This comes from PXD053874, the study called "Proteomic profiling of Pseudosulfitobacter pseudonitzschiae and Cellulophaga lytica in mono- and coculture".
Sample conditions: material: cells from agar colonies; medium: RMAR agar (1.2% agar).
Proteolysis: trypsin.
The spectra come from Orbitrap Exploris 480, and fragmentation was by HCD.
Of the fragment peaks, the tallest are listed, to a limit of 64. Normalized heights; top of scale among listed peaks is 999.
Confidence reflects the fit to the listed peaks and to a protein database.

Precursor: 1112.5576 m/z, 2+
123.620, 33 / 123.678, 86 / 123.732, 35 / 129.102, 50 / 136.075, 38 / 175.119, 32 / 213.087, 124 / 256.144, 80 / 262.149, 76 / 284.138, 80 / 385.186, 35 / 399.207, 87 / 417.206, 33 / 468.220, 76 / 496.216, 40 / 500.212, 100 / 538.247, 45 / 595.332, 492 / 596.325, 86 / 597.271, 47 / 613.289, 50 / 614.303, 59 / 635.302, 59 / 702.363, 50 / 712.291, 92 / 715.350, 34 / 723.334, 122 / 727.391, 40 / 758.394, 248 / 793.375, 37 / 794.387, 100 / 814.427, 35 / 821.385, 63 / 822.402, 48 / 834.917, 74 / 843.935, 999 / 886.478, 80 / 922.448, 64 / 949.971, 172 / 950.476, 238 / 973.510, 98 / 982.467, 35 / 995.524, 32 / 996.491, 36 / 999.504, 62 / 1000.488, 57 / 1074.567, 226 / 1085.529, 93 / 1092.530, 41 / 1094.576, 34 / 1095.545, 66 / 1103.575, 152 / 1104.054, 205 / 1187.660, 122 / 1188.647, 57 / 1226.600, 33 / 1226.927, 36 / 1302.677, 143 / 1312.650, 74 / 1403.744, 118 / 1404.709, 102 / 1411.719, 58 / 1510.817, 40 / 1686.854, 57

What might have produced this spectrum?
[Gln->pyro-Glu]-QLTPDPWTDITSKYPVHSR
How sure: very strong

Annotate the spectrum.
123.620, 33 ? / 123.678, 86 ? / 123.732, 35 ? / 129.102, 50 ? / 136.075, 38 immonium Y / 175.119, 32 y1 / 213.087, 124 internal-PD / 256.144, 80 internal-PW-CO / 262.149, 76 y2 / 284.138, 80 internal-PW / 385.186, 35 internal-PWT / 399.207, 87 y3 / 417.206, 33 ? / 468.220, 76 ? / 496.216, 40 internal-PDPW / 500.212, 100 internal-DPWT / 538.247, 45 b5 / 595.332, 492 y5 / 596.325, 86 ? / 597.271, 47 ? / 613.289, 50 ? / 614.303, 59 ? / 635.302, 59 b6 / 702.363, 50 y12++ / 712.291, 92 internal-PDPWTD / 715.350, 34 ? / 723.334, 122 ? / 727.391, 40 ? / 758.394, 248 y6 / 793.375, 37 ? / 794.387, 100 ? / 814.427, 35 ? / 821.385, 63 b7 / 822.402, 48 ? / 834.917, 74 y14-H2O++ / 843.935, 999 y14++ / 886.478, 80 y7 / 922.448, 64 b8 / 949.971, 172 y16++ / 950.476, 238 y16++ 13C / 973.510, 98 y8 / 982.467, 35 ? / 995.524, 32 ? / 996.491, 36 ? / 999.504, 62 ? / 1000.488, 57 y17++ / 1074.567, 226 y9 / 1085.529, 93 ? / 1092.530, 41 ? / 1094.576, 34 ? / 1095.545, 66 ? / 1103.575, 152 ? / 1104.054, 205 precursor-NH3++ / 1187.660, 122 y10 / 1188.647, 57 ? / 1226.600, 33 ? / 1226.927, 36 ? / 1302.677, 143 y11 / 1312.650, 74 ? / 1403.744, 118 y12 / 1404.709, 102 ? / 1411.719, 58 ? / 1510.817, 40 ? / 1686.854, 57 y14

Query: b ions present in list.
b5, b6, b7 and b8.

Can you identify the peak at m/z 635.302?
The signal at m/z 635.302 corresponds to b6, namely the first 6 residues (QLTPDP), charge 1+.